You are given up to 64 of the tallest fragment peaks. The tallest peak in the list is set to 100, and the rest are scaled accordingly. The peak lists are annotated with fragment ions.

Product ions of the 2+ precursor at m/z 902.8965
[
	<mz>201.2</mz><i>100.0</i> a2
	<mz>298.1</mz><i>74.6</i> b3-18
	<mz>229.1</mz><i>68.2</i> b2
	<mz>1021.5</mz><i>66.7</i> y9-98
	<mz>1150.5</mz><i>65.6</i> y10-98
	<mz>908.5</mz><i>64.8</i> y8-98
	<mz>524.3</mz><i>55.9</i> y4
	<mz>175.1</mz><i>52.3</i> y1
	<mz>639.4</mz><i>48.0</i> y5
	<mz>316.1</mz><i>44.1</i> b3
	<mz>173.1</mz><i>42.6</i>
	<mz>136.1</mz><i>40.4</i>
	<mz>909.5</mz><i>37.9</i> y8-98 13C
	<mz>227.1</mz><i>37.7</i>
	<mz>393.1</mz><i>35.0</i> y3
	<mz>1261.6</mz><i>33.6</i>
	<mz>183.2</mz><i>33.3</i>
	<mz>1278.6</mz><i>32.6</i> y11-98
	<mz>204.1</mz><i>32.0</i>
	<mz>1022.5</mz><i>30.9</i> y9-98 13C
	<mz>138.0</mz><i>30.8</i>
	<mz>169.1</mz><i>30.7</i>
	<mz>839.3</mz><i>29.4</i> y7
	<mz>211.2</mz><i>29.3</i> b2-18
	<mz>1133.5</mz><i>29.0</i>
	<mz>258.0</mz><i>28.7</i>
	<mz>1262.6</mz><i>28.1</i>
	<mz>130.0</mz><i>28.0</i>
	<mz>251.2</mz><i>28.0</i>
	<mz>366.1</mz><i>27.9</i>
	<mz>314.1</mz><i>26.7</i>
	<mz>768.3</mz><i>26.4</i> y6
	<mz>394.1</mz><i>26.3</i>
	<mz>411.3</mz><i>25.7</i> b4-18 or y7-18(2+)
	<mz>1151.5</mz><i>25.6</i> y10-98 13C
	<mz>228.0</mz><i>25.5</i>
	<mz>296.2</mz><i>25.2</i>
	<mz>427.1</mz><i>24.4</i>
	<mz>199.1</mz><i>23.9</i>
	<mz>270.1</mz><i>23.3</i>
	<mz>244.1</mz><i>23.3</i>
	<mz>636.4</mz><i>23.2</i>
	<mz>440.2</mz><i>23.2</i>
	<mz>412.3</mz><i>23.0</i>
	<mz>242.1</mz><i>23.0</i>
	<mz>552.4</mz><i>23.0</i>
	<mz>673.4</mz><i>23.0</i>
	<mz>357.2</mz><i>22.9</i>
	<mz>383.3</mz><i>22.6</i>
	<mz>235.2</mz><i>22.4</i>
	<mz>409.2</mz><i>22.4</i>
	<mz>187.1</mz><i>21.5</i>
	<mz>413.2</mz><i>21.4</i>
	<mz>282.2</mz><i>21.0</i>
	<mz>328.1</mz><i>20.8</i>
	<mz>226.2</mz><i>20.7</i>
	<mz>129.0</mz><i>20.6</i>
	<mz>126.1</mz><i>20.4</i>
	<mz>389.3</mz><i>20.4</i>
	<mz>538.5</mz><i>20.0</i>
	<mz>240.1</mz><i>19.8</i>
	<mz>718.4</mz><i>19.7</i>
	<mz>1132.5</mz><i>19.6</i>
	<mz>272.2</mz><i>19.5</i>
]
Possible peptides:
1) DLSLQEIS[Phospho]AEDMAFR	99%
PTMs: phosphorylation on S8 | Error: +1.9 ppm | Explained intensity: 44% | Backbone bonds with an ion: 8 of 14 | Taxon: Mus musculus | Precursor neutral mass: 1803.778 Da | Residues the ladder does not order: D1-L2, L4-S8, A13-F14

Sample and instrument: The analysed material came from Mus musculus. Instrument: Orbitrap Fusion Lumos. Fragments were measured at unit resolution, so match them within 0.5 m/z.